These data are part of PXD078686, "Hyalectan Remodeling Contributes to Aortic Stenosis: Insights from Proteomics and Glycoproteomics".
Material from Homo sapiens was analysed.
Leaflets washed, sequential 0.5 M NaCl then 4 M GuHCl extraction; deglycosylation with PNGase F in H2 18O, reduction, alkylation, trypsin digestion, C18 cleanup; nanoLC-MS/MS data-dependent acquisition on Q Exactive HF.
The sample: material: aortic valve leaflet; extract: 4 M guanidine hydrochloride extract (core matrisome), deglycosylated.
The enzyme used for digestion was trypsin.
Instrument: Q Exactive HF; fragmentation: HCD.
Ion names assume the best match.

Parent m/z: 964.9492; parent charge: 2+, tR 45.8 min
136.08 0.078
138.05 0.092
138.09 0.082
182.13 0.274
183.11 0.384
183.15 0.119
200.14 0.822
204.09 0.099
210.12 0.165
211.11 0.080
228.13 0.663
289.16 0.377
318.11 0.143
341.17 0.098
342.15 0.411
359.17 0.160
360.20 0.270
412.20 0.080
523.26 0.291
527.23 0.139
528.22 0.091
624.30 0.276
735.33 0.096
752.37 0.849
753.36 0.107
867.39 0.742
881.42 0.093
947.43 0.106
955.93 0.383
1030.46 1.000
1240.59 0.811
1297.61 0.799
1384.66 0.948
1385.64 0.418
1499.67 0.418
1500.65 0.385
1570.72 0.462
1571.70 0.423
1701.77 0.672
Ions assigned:
y3 289.16
y4 360.20
y5 523.26
y6 624.30
y7 752.37
y8 867.39
y9 1030.46
y11 1240.59
y12 1297.61
y13 1384.66
y14 1499.67
y15 1570.72
b2 228.13
b3 359.17
b2-H2O 210.12
b2-NH3 211.11
b3-H2O 341.17
b3-NH3 342.15
b4-H2O 412.20
b5-H2O 527.23
b9-H2O 881.42
a2 200.14
precursor-H2O^2 955.93
int(MAD) 318.11
Imm-Y 136.08
Assignment: QVMADSGPIYDQTYAGGR [99%]
Modified residues: none | Elemental formula: C82H125N23O29S | Error: +5.4 ppm | Cleavages seen: 13 of 17 | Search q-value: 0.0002 | Protein: Thrombospondin-2 (THBS2, P35442) | Location: 1132-1149 | Taxon: Homo sapiens | Observed mass: 1927.884 Da | Order not shown by the fragments: Q1-V2, P8-I9, G16-R18